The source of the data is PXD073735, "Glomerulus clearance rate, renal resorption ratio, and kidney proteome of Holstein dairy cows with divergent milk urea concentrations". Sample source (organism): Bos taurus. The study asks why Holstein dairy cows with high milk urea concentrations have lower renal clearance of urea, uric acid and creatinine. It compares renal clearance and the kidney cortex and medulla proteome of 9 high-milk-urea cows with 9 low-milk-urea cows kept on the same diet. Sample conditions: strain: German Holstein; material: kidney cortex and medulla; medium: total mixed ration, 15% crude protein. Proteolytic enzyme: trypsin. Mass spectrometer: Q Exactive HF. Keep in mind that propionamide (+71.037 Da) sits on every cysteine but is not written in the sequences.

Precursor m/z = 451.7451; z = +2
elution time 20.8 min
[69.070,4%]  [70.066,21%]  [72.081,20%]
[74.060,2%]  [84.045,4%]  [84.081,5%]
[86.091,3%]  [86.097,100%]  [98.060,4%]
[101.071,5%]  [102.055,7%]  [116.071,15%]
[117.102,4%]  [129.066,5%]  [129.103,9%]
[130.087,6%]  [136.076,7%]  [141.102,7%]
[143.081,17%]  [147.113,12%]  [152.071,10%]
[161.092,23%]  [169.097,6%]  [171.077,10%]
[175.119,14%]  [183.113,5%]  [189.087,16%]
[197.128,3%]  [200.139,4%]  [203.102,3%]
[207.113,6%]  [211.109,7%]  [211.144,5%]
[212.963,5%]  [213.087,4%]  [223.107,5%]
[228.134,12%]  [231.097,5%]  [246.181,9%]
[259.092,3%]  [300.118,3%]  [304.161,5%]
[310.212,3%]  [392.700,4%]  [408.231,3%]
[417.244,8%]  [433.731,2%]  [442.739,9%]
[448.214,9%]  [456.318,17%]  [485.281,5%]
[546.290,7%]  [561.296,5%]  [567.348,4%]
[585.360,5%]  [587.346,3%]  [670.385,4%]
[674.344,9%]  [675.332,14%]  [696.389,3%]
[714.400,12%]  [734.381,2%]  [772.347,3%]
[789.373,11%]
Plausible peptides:
* STEEPIVK	99%
Modifications: none; Chemical formula: C39H67N9O15; Calculated mass: 901.4757 Da; Mass error: -0.0 ppm; Bonds covered: 6 of 7; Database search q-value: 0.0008; Protein match: Cullin-3 (CUL3, A0AAA9T669); Protein positions: 255-262; Taxon: Bos taurus; Neutral mass: 901.476 Da
Matched peaks:
* 86.097 = immonium L/I
* 161.092 = a2
* 70.066 = immonium P
* 72.081 = immonium V
* 456.318 = y4
* 189.087 = b2
* 147.113 = y1
* 714.400 = y6
* 171.077 = b2-H2O
* 442.739 = prec-H2O 2+
* 129.103 = y1-H2O
* 246.181 = y2
* 102.055 = immonium E
* 130.087 = y1-NH3
* 84.081 = immonium K-NH3
* 585.360 = y5
* 231.097 = int(TE)
* 211.144 = int(PI)
* 84.045 = immonium E-H2O
* 567.348 = y5-H2O
* 213.087 = int(TE-H2O)
* 310.212 = int(PIV)
* 696.389 = y6-H2O
* 408.231 = y7 2+
* 300.118 = b3-H2O
* 259.092 = int(EE)
* 203.102 = int(TE-CO)
* 74.060 = immonium T